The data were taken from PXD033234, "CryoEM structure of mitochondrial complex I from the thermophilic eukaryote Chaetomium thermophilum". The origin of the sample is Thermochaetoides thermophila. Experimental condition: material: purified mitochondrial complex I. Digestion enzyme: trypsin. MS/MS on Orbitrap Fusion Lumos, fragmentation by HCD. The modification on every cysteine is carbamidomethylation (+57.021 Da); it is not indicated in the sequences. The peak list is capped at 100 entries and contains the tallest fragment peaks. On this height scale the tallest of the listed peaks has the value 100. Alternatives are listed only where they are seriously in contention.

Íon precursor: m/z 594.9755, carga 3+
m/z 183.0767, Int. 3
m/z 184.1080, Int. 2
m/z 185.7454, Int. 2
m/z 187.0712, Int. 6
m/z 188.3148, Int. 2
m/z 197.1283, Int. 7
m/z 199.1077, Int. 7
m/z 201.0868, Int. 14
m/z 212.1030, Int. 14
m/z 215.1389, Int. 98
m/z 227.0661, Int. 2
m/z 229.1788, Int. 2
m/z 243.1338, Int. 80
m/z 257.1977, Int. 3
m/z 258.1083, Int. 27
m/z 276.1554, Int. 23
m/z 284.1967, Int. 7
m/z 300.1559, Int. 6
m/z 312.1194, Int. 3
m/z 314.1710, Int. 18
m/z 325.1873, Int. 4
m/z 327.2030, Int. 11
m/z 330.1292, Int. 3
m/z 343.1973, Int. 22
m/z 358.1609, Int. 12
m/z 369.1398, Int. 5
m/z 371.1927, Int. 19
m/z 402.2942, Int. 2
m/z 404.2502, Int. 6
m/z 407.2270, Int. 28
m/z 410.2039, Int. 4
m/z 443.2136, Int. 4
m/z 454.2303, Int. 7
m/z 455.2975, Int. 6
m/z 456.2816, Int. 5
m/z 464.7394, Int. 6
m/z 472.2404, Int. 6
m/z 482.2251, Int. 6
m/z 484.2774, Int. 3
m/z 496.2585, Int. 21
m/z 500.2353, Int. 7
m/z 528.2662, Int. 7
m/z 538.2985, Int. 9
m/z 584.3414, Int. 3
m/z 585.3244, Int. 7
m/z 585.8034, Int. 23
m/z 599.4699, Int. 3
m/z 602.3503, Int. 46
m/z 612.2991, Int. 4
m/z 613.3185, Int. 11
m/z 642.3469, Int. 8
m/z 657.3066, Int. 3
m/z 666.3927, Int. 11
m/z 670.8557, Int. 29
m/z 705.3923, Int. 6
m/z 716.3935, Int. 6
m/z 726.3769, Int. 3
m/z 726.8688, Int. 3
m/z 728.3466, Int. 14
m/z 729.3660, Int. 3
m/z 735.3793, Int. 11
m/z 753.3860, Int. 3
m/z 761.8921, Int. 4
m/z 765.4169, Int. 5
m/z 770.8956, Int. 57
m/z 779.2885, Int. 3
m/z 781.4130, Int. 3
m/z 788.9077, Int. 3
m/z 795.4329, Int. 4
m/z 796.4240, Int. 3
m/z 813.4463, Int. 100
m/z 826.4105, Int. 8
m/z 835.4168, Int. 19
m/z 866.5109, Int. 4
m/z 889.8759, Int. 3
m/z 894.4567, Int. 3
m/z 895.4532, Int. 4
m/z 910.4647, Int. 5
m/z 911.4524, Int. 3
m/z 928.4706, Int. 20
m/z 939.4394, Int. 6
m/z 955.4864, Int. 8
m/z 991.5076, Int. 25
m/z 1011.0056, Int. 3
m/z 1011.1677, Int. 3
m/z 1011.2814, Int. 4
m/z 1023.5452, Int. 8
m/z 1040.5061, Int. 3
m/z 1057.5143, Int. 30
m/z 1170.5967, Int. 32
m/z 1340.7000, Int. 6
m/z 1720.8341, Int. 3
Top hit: LEAEGILEDPNPTKKE - very high
Chemical formula: C77H127N19O29
Theoretical neutral mass: 1781.9047 Da
Share of listed intensity explained: 81%
Bonds covered: 13 of 15
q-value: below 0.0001
Protein match: DNA replication ATP-dependent helicase/nuclease DNA2 (CTHT_0042860, G0SAN0)
Residues: 1833-1848
Species: Chaetomium thermophilum
Precursor neutral mass: 1781.905 Da
Order taken from the database: P12-T13, K15-E16
Peak identities:
m/z 183.0767: int. EA-H2O
m/z 184.1080: int. PN-CO
m/z 187.0712: int. EG
m/z 199.1077: int. PT
m/z 201.0868: int. EA
m/z 212.1030: int. PN
m/z 215.1389: a2
m/z 243.1338: b2
m/z 257.1977: int. KK
m/z 258.1083: int. AEG
m/z 276.1554: y2
m/z 284.1967: int. GIL
m/z 300.1559: int. EGI
m/z 312.1194: int. EAE-H2O
m/z 314.1710: b3
m/z 327.2030: int. PTK
m/z 330.1292: int. EAE
m/z 358.1609: int. LED
m/z 371.1927: int. AEGI
m/z 404.2502: y3
m/z 407.2270: y7(2+)
m/z 410.2039: int. PNPT
m/z 443.2136: b4
m/z 455.2975: int. PTKK
m/z 464.7394: y8(2+)
m/z 472.2404: a5
m/z 482.2251: b5-H2O
m/z 500.2353: b5
m/z 538.2985: int. PNPTK
m/z 584.3414: y5-H2O
m/z 585.3244: y5-NH3
m/z 585.8034: y10(2+)
m/z 602.3503: y5
m/z 613.3185: b6
m/z 642.3469: y11(2+)
m/z 666.3927: int. PNPTKK
m/z 670.8557: y12(2+)
m/z 716.3935: y6
m/z 726.3769: y13-H2O(2+)
m/z 726.8688: y13-NH3(2+)
m/z 735.3793: y13(2+)
m/z 761.8921: y14-H2O(2+)
m/z 770.8956: y14(2+)
m/z 795.4329: y7-H2O
m/z 796.4240: y7-NH3
m/z 813.4463: y7
m/z 826.4105: y15-H2O(2+)
m/z 835.4168: y15(2+)
m/z 910.4647: y8-H2O
m/z 911.4524: y8-NH3
m/z 928.4706: y8
m/z 1057.5143: y9
m/z 1170.5967: y10
m/z 1340.7000: y12